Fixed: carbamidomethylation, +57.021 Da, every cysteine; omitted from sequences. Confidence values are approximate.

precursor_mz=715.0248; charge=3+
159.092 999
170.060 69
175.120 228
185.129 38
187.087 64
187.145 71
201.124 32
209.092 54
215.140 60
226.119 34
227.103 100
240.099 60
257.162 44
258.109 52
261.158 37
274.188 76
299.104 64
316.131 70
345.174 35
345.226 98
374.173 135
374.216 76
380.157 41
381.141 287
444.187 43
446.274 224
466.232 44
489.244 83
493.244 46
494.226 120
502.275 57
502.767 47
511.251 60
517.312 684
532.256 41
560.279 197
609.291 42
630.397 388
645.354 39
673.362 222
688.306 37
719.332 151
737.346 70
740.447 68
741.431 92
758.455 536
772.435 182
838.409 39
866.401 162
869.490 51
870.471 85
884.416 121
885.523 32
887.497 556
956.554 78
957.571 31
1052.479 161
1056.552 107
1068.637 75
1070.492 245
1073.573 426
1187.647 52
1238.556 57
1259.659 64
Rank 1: QPGDLPEFWWEQIATAVR (very strong)
PTMs: none | Calculated monoisotopic mass: 2142.0534 Da | Share of listed intensity explained: 80% | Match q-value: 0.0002 | Protein: DUF1611 domain-containing protein (SRIMR7_33125, A0ABY3Z9L2) | Location: 103-120 | Protein's organism: Streptomyces rimosus
What each peak is:
y1: 175.12
y2: 274.19
y3: 345.23
y4: 446.27
y5: 517.31
y6: 630.40
y7: 758.46
y8: 887.50
y9: 1073.57
y10: 1259.66
b2: 226.12
b5: 511.25
b7: 737.35
b8: 884.42
b9: 1070.49
y2-NH3: 257.16
y7-H2O: 740.45
y7-NH3: 741.43
y8-H2O: 869.49
y8-NH3: 870.47
y9-NH3: 1056.55
b2-NH3: 209.09
b4-H2O: 380.16
b4-NH3: 381.14
b5-H2O: 493.24
b5-NH3: 494.23
b7-H2O: 719.33
b8-H2O: 866.40
b9-H2O: 1052.48
b10-H2O: 1238.56
internal IA: 185.13
internal PE: 227.10
internal EQ-H2O: 240.10
internal EQ: 258.11
internal WE: 316.13
internal PEF: 374.17
internal WEQ: 444.19
internal PGDLPE: 609.29
immonium W: 159.09

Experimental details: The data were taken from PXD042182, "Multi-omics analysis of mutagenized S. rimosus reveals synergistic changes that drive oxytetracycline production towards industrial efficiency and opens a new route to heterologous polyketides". Species of origin: Streptomyces rimosus subsp. rimosus. Protease used: trypsin. Note that the instrument was Q Exactive HF. The peak lists were processed by MaxQuant, which moves fragments of known charge to their 1+ m/z.